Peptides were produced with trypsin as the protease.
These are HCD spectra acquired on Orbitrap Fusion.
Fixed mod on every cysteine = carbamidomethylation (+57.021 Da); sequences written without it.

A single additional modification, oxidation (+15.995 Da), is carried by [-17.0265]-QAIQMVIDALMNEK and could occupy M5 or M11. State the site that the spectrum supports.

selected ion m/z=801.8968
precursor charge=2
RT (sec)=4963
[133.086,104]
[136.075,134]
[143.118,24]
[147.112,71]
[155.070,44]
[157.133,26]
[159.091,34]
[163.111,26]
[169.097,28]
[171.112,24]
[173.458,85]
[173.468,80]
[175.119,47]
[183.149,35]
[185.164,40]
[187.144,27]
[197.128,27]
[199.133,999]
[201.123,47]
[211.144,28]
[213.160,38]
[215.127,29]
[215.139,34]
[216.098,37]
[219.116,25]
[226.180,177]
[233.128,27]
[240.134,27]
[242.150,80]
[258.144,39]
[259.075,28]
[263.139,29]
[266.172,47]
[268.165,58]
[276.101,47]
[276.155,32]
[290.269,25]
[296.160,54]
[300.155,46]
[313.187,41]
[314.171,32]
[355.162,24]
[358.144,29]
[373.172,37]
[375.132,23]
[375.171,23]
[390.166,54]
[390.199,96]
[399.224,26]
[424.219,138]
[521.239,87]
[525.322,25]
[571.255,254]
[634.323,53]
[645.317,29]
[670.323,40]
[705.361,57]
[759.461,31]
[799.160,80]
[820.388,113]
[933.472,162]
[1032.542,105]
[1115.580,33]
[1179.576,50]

The ions b5 at 571.255, y7 at 820.388 and y8 at 933.472 fit M5 and not M11. The modification sits at M5, so the peptide is [-17.0265]-QAIQM[+15.9949]VIDALMNEK.

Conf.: secure, 99%
Annotated peaks:
y1	147.11
y2	276.16
y3	390.20
y4	521.24
y5	634.32
y6	705.36
y7	820.39
y8	933.47
y9	1032.54
y10	1179.58
b3	296.16
b4	424.22
b5	571.26
b6	670.32
y2-H2O	258.14
y3-NH3	373.17
y10-CH4SO	1115.58
y11-H2O 2+	645.32
a3	268.17
internal IDA	300.16
internal AIQ	313.19
internal MNE	375.13
internal QM[+15.9949]V	375.17
internal VIDA	399.22